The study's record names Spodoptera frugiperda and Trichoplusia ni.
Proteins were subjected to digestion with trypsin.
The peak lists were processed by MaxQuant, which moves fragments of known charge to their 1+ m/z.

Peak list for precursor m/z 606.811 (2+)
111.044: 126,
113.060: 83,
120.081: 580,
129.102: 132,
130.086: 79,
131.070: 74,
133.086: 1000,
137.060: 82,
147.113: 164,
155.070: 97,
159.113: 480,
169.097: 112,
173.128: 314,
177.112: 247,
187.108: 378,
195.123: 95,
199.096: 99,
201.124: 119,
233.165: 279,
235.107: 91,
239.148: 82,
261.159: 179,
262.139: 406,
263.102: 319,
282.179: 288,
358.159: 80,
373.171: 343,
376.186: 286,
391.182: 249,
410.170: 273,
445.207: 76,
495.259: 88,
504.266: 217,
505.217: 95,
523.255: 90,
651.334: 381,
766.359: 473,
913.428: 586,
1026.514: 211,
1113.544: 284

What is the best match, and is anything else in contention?
VSLFDFLEDK
Confidence: 99%

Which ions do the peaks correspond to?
{"y7": 913.43, "imm. F": 120.08, "a2": 159.11, "y6": 766.36, "y2": 262.14, "y5": 651.33, "b2": 187.11, "y3-H2O": 373.17, "FD internal": 263.10, "SL-CO internal": 173.13, "b3-H2O": 282.18, "LFD internal": 376.19, "y9": 1113.54, "LF-CO internal": 233.17, "FDF internal": 410.17, "y3": 391.18, "y4": 504.27, "y8": 1026.51, "LF internal": 261.16, "y1": 147.11, "y1-H2O": 129.10, "SL internal": 201.12, "b2-H2O": 169.10, "FD-CO internal": 235.11, "LFDF internal": 523.26, "LED internal": 358.16, "y1-NH3": 130.09}

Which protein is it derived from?
Tudor domain-containing protein 3 (SFRICE_007123, A0A2H1V100, Spodoptera frugiperda), residues 796 to 805; the same sequence is also encoded elsewhere (other genes: 2).

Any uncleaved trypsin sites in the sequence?
No missed cleavages.

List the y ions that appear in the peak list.
y1, y2, y3, y4, y5, y6, y7, y8 and y9.

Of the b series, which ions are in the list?
b2.